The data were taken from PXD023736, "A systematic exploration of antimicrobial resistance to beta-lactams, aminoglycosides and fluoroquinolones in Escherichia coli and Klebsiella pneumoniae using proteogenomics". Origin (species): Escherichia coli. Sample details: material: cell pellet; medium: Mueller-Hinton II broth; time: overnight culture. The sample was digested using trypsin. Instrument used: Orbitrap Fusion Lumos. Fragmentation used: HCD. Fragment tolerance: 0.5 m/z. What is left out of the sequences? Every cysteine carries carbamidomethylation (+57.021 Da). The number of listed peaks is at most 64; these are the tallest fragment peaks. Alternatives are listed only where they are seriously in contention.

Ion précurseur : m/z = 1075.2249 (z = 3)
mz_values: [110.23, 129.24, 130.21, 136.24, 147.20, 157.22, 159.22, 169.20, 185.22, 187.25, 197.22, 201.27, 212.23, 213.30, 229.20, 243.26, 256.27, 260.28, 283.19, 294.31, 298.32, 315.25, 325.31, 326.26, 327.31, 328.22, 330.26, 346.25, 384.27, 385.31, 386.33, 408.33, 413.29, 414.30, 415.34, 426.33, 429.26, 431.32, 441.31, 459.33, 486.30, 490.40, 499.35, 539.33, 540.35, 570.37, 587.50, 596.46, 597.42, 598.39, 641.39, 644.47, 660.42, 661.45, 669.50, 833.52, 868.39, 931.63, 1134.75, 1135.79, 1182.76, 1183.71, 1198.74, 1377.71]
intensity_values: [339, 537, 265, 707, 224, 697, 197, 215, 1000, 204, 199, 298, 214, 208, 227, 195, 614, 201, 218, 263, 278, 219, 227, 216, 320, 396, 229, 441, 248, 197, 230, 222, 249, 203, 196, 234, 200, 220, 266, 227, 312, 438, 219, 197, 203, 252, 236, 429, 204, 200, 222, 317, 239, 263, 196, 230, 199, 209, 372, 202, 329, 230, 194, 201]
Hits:
1. ALAAGADVVHFDVM(+15.99)DNHYVPNLTIGPMVLK 90%
Elemental formula: C145H227N37O42S2
Calculated monoisotopic mass: 3222.6206 Da
Precursor error: +10.0 ppm
Intensity explained: 42%
Species: Escherichia coli
Observed mass: 3222.653 Da
Order taken from the database: A1-L2, A6-D7, V9-V19, P20-N21, L22-I24, M27-V28
What each peak is: 185.22 b2, 136.24 immonium Y, 157.22 a2, 256.27 b3, 129.24 y1-H2O, 490.40 y4, 110.23 immonium H, 1182.76 y11, 327.31 b4, 644.47 y6, 486.30 y9^2, 294.31 y5^2, 570.37 b7, 384.27 b5, 587.50 y5, 147.20 y1, 641.39 a8 or y12^2, 260.28 y2, 669.50 b8, 243.26 y2-NH3